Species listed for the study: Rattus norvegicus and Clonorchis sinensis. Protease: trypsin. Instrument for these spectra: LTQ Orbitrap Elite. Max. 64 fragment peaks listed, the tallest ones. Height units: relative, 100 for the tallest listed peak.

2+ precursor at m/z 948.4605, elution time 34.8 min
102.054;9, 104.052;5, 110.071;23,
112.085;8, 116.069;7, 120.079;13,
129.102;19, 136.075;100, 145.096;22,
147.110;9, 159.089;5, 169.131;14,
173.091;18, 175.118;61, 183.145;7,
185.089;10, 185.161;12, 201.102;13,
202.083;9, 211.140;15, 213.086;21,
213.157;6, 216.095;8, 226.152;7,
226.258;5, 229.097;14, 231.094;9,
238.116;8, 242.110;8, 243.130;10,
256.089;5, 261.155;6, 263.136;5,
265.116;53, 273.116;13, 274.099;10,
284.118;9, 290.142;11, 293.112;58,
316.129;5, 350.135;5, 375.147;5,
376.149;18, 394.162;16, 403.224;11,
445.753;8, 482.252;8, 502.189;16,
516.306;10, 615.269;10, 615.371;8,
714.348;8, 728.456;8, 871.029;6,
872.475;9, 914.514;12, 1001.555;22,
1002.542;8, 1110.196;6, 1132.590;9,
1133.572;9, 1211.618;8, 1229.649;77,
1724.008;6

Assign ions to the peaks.
102.054 (immonium E), 104.052 (immonium M), 112.085 (immonium R-NH3), 136.075 (immonium Y), 145.096 (int. TA-CO), 173.091 (int. TA), 175.118 (y1), 185.089 (int. DP-CO), 185.161 (int. LV-CO), 201.102 (int. PM-CO), 213.086 (int. DP), 213.157 (int. LV), 229.097 (int. PM), 231.094 (int. ET), 243.130 (int. EL), 256.089 (int. ASD-H2O), 265.116 (a2), 273.116 (y2-NH3), 274.099 (int. ASD), 290.142 (y2), 293.112 (b2), 316.129 (int. PMS), 375.147 (int. TASD), 376.149 (b3-H2O), 394.162 (b3), 403.224 (y3), 502.189 (int. PMSGE), 516.306 (y4), 615.269 (int. PMSGEL), 615.371 (y5), 728.456 (y6), 914.514 (y8), 1001.555 (y9), 1132.590 (y10), 1211.618 (y11-H2O), 1229.649 (y11)

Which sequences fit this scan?
YETASDPMSGELVILDR - high

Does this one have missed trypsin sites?
Zero missed sites.

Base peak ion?
m/z 136.075 = immonium Y; the immonium ion of tyrosine.

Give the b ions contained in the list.
b2 and b3.

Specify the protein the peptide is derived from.
Uncharacterized protein (CSKR_112385, A0A8T1MWQ1, Clonorchis sinensis), residues 479 to 495 (other genes whose proteins hold it: 1).